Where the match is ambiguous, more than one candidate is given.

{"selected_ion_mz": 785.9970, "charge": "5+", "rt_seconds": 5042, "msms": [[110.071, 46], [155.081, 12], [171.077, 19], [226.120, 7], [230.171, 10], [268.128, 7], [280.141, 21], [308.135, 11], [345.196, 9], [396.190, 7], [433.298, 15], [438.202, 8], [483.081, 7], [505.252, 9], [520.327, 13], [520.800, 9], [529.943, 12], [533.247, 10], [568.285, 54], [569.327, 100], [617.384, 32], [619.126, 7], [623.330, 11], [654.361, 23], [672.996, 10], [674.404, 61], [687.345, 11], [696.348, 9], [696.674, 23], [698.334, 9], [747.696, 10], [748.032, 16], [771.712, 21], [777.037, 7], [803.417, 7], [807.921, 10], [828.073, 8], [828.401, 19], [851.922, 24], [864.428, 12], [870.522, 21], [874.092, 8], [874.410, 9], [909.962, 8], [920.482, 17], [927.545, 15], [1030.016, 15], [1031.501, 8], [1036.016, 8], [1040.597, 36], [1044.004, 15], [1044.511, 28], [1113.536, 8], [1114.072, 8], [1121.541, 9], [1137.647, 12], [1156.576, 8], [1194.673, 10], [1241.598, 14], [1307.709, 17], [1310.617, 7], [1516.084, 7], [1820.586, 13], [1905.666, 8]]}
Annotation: no assignments
Possible peptides: unassigned

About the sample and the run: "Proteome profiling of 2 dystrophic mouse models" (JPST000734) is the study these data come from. Material from Mus musculus was analysed. The sample: strain: C57BL/6 background; material: tibialis anterior muscle; health: mixed: healthy and Duchenne muscular dystrophy models; time: 80 weeks of age; multiplexed genotypes: wild type, mdx, mdx52 (3 mice each). The proteins were cleaved with trypsin. Fragmentation was carried out by HCD, with Q Exactive as the instrument.